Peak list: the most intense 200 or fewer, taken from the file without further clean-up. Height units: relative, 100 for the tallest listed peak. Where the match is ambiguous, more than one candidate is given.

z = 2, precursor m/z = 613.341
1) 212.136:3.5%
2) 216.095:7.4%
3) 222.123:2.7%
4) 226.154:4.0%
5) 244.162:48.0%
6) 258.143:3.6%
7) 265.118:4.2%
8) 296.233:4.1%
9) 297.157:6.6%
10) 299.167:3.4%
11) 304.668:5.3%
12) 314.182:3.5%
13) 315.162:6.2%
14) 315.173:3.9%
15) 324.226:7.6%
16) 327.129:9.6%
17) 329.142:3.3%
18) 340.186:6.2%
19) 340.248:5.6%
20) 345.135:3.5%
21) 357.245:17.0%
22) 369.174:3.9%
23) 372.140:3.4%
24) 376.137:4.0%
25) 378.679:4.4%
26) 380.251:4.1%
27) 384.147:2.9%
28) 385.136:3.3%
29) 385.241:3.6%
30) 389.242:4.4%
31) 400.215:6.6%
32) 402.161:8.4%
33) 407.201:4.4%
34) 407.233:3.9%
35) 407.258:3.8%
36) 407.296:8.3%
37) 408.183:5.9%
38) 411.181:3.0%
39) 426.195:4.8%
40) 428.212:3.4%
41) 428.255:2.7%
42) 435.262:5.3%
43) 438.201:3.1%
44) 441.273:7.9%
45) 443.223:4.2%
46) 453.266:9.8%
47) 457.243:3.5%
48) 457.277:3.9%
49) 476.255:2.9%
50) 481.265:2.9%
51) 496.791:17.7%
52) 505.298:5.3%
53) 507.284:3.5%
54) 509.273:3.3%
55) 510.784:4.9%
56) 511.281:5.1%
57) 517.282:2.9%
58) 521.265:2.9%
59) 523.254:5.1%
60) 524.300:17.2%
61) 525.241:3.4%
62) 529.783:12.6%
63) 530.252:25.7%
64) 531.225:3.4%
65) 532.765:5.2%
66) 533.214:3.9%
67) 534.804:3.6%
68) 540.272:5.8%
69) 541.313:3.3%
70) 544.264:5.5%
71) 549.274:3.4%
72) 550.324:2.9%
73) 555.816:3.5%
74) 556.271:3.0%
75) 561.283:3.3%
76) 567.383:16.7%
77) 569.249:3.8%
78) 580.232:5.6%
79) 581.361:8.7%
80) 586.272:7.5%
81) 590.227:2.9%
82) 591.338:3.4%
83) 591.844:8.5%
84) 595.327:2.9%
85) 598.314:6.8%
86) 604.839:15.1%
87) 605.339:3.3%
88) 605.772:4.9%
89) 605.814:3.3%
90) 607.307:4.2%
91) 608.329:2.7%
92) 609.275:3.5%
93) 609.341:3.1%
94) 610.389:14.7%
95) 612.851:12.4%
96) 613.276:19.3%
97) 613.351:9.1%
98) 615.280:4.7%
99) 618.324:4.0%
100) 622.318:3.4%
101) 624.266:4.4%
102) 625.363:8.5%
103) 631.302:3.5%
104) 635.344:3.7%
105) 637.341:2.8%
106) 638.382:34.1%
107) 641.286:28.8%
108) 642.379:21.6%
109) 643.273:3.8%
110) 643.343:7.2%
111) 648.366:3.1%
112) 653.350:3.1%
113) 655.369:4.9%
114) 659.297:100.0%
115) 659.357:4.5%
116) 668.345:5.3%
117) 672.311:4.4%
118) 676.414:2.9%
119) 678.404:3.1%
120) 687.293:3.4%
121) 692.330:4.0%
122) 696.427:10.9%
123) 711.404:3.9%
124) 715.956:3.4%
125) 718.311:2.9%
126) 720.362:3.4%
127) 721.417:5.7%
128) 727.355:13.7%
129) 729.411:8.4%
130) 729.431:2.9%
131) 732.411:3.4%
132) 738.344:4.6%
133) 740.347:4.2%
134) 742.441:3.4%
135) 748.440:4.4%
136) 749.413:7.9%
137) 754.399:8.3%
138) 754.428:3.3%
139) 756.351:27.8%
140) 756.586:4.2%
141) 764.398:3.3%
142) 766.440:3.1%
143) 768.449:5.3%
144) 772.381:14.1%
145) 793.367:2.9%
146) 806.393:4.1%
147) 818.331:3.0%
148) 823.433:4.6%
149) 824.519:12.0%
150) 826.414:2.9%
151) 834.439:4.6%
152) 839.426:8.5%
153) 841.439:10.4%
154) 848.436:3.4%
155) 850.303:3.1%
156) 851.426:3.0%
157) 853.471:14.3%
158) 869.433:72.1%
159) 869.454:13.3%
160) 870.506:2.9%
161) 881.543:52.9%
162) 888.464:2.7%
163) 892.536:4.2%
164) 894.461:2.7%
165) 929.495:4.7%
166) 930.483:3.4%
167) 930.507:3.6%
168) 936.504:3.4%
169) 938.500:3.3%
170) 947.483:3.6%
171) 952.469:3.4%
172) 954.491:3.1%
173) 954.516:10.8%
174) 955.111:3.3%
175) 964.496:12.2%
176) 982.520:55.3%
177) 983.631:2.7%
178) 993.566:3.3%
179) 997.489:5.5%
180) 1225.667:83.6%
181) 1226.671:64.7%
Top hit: DTQGKEPIIPK
Certainty: confident, 99%
Calculated monoisotopic mass: 1224.6714 Da; Intensity explained: 51%; Cleavages seen: 8 of 10; Neutral mass: 1224.667 Da; Order not fixed by the main ion series: D1-T2, P10-K11
Labelled peaks:
y2	244.162
y3	357.245
y5	567.383
y6	696.427
y7	824.519
y8	881.543
y8 2+	441.273
y9 2+	505.298
b3	345.135
b4	402.161
b5	530.252
b6	659.297
b7	756.351
b7 2+	378.679
b8	869.433
b9	982.520
y2-H2O	226.154
y6-H2O	678.404
y9-NH3 2+	496.791
b3-H2O	327.129
b4-H2O	384.147
b4-NH3	385.136
b6-H2O	641.286
b7-H2O	738.344
b8-H2O	851.426
b9-H2O	964.496
a6	631.302
a8	841.439
a9	954.516
parent	1225.667
KE internal	258.143
GKE-H2O internal	297.157
QGK internal	314.182
GKE internal	315.162
PII internal	324.226
EPI internal	340.186
QGKE internal	443.223
EPII internal	453.266
parent isotope	1226.671

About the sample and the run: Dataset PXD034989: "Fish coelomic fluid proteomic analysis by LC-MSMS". The peptides result from digestion with trypsin. The experiment used timsTOF Pro as its mass spectrometer.